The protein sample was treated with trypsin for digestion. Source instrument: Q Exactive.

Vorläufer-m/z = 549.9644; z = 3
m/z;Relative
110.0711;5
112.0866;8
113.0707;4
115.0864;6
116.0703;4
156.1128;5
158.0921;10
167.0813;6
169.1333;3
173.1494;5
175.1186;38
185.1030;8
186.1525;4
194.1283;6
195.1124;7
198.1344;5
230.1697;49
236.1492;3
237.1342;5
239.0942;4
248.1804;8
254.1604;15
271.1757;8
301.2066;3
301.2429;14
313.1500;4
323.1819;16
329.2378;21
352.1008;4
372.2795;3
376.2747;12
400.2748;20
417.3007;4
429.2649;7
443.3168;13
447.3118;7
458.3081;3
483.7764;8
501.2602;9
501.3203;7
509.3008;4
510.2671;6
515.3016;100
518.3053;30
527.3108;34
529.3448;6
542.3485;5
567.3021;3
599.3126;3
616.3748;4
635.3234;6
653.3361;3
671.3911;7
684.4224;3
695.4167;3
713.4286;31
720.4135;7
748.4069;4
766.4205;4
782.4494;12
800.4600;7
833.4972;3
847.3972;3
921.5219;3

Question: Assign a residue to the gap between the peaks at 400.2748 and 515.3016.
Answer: A residue mass of 115.0269, that of aspartate (D), matches the observed gap of 115.0268.

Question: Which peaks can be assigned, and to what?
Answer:
mz,ion
175.12,y(1)+
458.31,y(4)+
529.34,y(5)+
616.37,y(6)+
713.43,y(7)+
329.24,b(1)+
400.27,b(2)+
515.30,b(3)+
158.09,y(1)-NH3+
271.18,y(2)-NH3+
695.42,y(7)-H2O+
782.45,y(8)-H3PO4+
518.31,y(10)-H3PO4++
301.24,a(1)+
372.28,a(2)+
254.16,int(PR)
313.15,int(PSAG)
112.09,Imm-R-NH3
230.17,tag ion

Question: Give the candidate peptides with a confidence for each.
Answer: [+229.1629]-VADPRS[+79.9663]PSAGILR
Match probability: 0.99
Alternatives: none

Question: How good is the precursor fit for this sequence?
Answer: Taking 549.9642 as the calculated m/z, the error equals +0.3 ppm.

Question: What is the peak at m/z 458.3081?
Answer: The signal at m/z 458.3081 corresponds to y(4)+, namely the last 4 residues (GILR), charge 1+.

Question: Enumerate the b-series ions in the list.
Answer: b1, b2 and b3.

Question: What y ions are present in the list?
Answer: y1, y4, y5, y6 and y7.